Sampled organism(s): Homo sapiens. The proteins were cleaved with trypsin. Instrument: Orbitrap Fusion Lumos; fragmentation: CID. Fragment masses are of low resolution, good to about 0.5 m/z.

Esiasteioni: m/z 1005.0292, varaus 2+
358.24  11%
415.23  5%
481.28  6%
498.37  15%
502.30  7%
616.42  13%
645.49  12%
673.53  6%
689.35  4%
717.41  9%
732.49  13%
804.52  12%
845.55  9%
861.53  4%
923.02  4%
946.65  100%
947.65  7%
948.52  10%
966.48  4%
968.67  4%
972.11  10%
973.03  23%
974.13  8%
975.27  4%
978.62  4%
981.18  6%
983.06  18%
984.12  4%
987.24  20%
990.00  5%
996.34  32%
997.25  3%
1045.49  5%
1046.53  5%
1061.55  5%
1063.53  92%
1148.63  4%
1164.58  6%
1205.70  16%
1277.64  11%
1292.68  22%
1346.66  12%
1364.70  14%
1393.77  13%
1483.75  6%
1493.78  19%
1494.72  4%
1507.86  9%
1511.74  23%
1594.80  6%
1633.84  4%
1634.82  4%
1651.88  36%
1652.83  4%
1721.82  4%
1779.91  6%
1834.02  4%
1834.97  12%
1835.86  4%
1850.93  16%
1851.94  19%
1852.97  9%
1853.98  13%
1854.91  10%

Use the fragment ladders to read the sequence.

The precursor at m/z 1005.0292, charge 2+, has a neutral mass of 2008.044 Da.

y ladder, read from the C-terminal end, beginning with water plus a proton (19.018):
y? 498.37: +479.35 = a gap of unknown composition
y? 645.49: +147.12 = F
y? 732.49: +87.00 = S
y? 845.55: +113.06 = L/I
y? 946.65: +101.10 = T
y? 1061.55: +114.90 = D
y? 1148.63: +87.08 = S
y? 1205.70: +57.07 = G
y? 1292.68: +86.98 = S
y? 1393.77: +101.09 = T
y? 1507.86: +114.09 = N
y? 1594.80: +86.94 = S
y? 1651.88: +57.08 = G
Going from the last y ion to the whole peptide (MH+): 357.17 = Q with the terminal +229.16

Reading from the N-terminal end, the b series starts at a proton (1.007):
b1 358.24: +357.23 = Q with the terminal +229.16
b2 415.23: +56.99 = G
b3 502.30: +87.07 = S
b4 616.42: +114.12 = N
b5 717.41: +100.99 = T
b6 804.52: +87.11 = S
b7 861.53: +57.01 = G
b8 948.52: +86.99 = S
b9 1063.53: +115.01 = D
b10 1164.58: +101.05 = T
b11 1277.64: +113.06 = L/I
b12 1364.70: +87.06 = S
b13 1511.74: +147.04 = F
b15 1721.82: +210.08 = a gap that may be L/I + P (this step gives no order)
b16 1834.97: +113.15 = L/I
What remains between the final b ion and the whole peptide (MH+, less water)? 156.07 = R

Combined: [TMT6plex]-QGSNTSGSDTLSF<gap 210.08>LR. These steps give only the mass of each gap. L is written for L/I.

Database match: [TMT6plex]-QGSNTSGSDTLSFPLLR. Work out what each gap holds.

PL weighs 210.137, for the gap of 210.08.
The peptide's calculated mass is 2008.043 Da.

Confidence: very strong
Annotation: y4 (498.37), y5 (645.49), y6 (732.49), y7 (845.55), y8 (946.65), y9 (1061.55), y10 (1148.63), y11 (1205.70), y12 (1292.68), y13 (1393.77), y14 (1507.86), y15 (1594.80), y16 (1651.88), b1 (358.24), b2 (415.23), b3 (502.30), b4 (616.42), b5 (717.41), b6 (804.52), b7 (861.53), b8 (948.52), b9 (1063.53), b10 (1164.58), b11 (1277.64), b12 (1364.70), b13 (1511.74), b15 (1721.82), b16 (1834.97), y4-17 (481.28), y16-18 (1633.84), b9-18 (1045.49), b9-17 (1046.53), b12-18 (1346.66), b13-18 (1493.78), a5 (689.35), a13 (1483.75), prec-18^2+ (996.34), y8 isotope (947.65), y16 isotope (1652.83), b16 isotope (1835.86)